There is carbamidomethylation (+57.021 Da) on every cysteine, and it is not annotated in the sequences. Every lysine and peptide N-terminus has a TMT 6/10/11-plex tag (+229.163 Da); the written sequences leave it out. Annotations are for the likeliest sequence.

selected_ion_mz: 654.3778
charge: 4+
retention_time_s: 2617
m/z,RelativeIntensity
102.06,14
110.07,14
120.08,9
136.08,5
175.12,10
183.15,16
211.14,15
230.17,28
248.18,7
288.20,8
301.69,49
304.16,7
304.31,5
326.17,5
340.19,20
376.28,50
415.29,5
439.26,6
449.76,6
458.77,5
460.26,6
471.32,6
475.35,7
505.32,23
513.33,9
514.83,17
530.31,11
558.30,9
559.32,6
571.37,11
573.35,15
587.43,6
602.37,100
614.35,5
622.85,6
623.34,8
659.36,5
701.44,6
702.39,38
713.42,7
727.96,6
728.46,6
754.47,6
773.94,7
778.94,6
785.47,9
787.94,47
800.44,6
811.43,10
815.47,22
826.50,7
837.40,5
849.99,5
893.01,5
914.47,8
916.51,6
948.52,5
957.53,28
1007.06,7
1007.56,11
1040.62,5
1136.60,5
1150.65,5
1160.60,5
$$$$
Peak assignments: {"Imm-E": 102.06, "PL-28 internal": 183.15, "PL internal": 211.14, "whole tag": 230.17, "y_3^2": 301.69, "EVP internal": 326.17, "PLE internal": 340.19, "y_1": 376.28, "GK internal": 415.29, "PLEV internal": 439.26, "b_2": 460.26, "y_2": 505.32, "DGK internal": 530.31, "b_3": 573.35, "y_3": 602.37, "EDGK internal": 659.36, "y_4": 701.44, "b_4": 702.39, "y_9^2": 727.96, "y_9^2+i": 728.46, "b_10-18^2": 778.94, "y_10^2": 785.47, "b_10^2": 787.94, "b_5": 815.47, "y_11^2": 849.99, "b_12^2": 893.01, "b_6": 916.51, "b_13-18^2": 948.52, "b_13^2": 957.53, "b_14^2": 1007.06, "b_14^2+i": 1007.56, "y_7": 1040.62, "b_8": 1160.60}
What it could be:
* ETIELTEDGKPLEVPEK [secure, 99%]
Modified residues: only the fixed ones
Calculated monoisotopic mass: 2613.4721 Da
Share of listed intensity explained: 72%
Bonds covered: 13 of 16
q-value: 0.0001
Protein match: Vesicular glutamate transporter 2 (Slc17a6, Q9JI12)
Location: 39-55
Species: Rattus norvegicus
Order not fixed by the main ion series: E1-T2, G9-K10, P11-L12

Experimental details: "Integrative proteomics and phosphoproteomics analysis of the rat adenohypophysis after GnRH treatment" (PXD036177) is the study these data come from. Sample from Rattus norvegicus. Recorded for this sample: material: adenohypophysis; multiplexed conditions: negative control and GnRH (gonadorelin) treated. Proteolysis was carried out with trypsin. How were the spectra acquired? On Q Exactive HF, using HCD.